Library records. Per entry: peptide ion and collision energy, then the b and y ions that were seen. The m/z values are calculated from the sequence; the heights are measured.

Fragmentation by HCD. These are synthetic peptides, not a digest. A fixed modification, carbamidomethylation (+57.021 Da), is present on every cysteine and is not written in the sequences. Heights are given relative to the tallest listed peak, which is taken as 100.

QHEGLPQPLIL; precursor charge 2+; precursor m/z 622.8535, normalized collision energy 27
132.10; I=3 "y1"
245.19; I=33 "y2"
266.12; I=2 "b2"
331.67; I=1 "b6²⁺"
395.17; I=2 "b3"
395.70; I=31 "b7²⁺"
444.22; I=86 "b8²⁺"
455.32; I=38 "y4"
500.76; I=76 "b9²⁺"
557.31; I=33 "b10²⁺"
565.27; I=29 "b5"
662.33; I=6 "b6"
680.43; I=8 "y6"
790.38; I=100 "b7"
887.44; I=1 "b8"
1000.52; I=57 "b9"
1113.61; I=3 "b10"

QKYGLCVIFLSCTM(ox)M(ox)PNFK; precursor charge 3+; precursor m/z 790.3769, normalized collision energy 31
147.11; I=20 "y1"
257.16; I=4 "b2"
294.18; I=23 "y2"
375.68; I=11 "b6²⁺"
400.18; I=2 "y6²⁺"
408.22; I=9 "y3"
420.22; I=4 "b3"
425.22; I=24 "b7²⁺"
450.70; I=2 "y7²⁺"
481.76; I=15 "b8²⁺"
505.28; I=100 "y4"
530.72; I=13 "y8²⁺"
555.29; I=8 "b9²⁺"
574.23; I=10 "y9²⁺"
590.33; I=3 "b5"
630.77; I=3 "y10²⁺"
652.31; I=27 "y5"
750.36; I=18 "b6"
799.35; I=26 "y6"
849.43; I=34 "b7"
900.40; I=36 "y7"
962.51; I=25 "b8"
1060.43; I=33 "y8"
1109.58; I=23 "b9"
1147.46; I=62 "y9"
1222.67; I=3 "b10"
1260.54; I=16 "y10"
1407.61; I=13 "y11"

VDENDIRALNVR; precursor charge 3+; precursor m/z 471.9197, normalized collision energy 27
175.12; I=1 "y1"
215.10; I=6 "b2"
364.73; I=1 "y6²⁺"
421.27; I=21 "y7²⁺"
478.79; I=2 "y8²⁺"
535.81; I=8 "y9²⁺"
572.35; I=1 "y5"
600.33; I=44 "y10²⁺"
657.84; I=100 "y11²⁺"

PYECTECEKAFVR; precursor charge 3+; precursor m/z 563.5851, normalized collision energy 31
175.12; I=30 "y1"
261.12; I=33 "b2"
274.19; I=4 "y2"
390.17; I=13 "b3"
421.26; I=16 "y3"
455.23; I=13 "y7²⁺"
492.29; I=34 "y4"
519.76; I=6 "y8²⁺"
570.28; I=19 "y9²⁺"
620.39; I=18 "y5"
650.29; I=67 "y10²⁺"
714.82; I=100 "y11²⁺"
749.43; I=11 "y6"
796.35; I=90 "y12²⁺"
909.46; I=24 "y7"
1038.50; I=13 "y8"
1139.55; I=13 "y9"
1299.58; I=6 "y10"

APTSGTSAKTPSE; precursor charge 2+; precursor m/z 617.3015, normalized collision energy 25
148.06; I=7 "y1"
169.10; I=28 "b2"
235.09; I=5 "y2"
270.14; I=26 "b3"
332.15; I=91 "y3"
357.18; I=16 "b4"
414.20; I=12 "b5"
433.19; I=21 "y4"
451.73; I=2 "b10²⁺"
482.73; I=1 "y10²⁺"
500.26; I=10 "b11²⁺"
515.25; I=20 "b6"
533.26; I=13 "y11²⁺"
543.77; I=23 "b12²⁺"
561.29; I=17 "y5"
581.78; I=100 "y12²⁺"
602.28; I=8 "b7"
632.33; I=17 "y6"
673.32; I=7 "b8"
719.36; I=23 "y7"
801.41; I=11 "b9"
820.40; I=13 "y8"
877.43; I=21 "y9"
902.46; I=34 "b10"
964.46; I=22 "y10"
1065.51; I=23 "y11"
1086.54; I=3 "b12"

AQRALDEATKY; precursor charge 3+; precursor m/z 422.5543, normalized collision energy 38
178.61; I=30 "b3²⁺"
182.08; I=36 "y1"
200.10; I=13 "b2"
214.12; I=7 "b4²⁺"
270.67; I=1 "b5²⁺"
310.18; I=79 "y2"
356.20; I=100 "b3"
411.22; I=33 "y3"
427.24; I=67 "b4"
482.26; I=22 "y4"
540.33; I=26 "b5"
611.30; I=9 "y5"
655.35; I=70 "b6"
726.33; I=5 "y6"
784.39; I=20 "b7"
855.43; I=3 "b8"